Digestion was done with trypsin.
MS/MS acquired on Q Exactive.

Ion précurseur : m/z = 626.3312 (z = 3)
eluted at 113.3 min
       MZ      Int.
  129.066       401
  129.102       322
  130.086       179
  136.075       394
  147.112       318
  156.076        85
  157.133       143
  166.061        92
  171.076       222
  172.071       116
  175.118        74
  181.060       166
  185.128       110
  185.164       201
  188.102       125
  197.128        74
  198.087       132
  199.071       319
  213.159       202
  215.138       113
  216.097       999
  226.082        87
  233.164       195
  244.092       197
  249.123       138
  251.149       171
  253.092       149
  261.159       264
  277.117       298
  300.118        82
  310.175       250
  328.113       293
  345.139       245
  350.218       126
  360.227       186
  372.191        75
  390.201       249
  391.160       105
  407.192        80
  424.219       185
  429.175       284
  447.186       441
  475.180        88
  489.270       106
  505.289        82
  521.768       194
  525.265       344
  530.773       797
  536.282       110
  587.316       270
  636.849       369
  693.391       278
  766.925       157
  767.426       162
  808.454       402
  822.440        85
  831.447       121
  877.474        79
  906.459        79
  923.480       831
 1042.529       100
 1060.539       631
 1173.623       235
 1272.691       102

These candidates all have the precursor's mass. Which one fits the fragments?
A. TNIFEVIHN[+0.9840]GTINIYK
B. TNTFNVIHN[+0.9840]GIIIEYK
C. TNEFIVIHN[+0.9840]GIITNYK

Selected: C, TNEFIVIHN[+0.9840]GIITNYK. Matched b and y ions by option: 12 for A, 4 for B and 17 for C.

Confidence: high, 99%
Assigned peaks:
- y(1)-H2O+, 129.10
- y(1)-NH3+, 130.09
- Y immonium, 136.08
- y(1)+, 147.11
- internal IV-CO, 185.16
- a(2)+, 188.10
- internal IT-H2O, 197.13
- b(2)-H2O+, 198.09
- b(2)-NH3+, 199.07
- internal IV, 213.16
- internal IT, 215.14
- b(2)+, 216.10
- internal NE-H2O, 226.08
- internal FI-CO, 233.16
- internal NE, 244.09
- internal EF-CO, 249.12
- internal IH, 251.15
- internal HN[+0.9840], 253.09
- internal FI, 261.16
- internal EF, 277.12
- y(2)+, 310.18
- b(3)-NH3+, 328.11
- b(3)+, 345.14
- internal VIH, 350.22
- internal FIV, 360.23
- internal EFI-H2O, 372.19
- internal EFI, 390.20
- internal NEF, 391.16
- y(3)-NH3+, 407.19
- y(3)+, 424.22
- b(4)-NH3+, 475.18
- internal EFIV, 489.27
- y(9)-H2O++, 521.77
- y(4)+, 525.27
- y(9)++, 530.77
- y(10)++, 587.32
- y(11)++, 636.85
- y(12)++, 693.39
- y(13)++, 766.93
- y(13)++ iso1, 767.43
- y(7)+, 808.45
- y(14)-H2O++, 822.44
- y(14)++, 831.45
- y(8)-NH3+, 906.46
- y(8)+, 923.48
- y(9)-H2O+, 1042.53
- y(9)+, 1060.54
- y(10)+, 1173.62
- y(11)+, 1272.69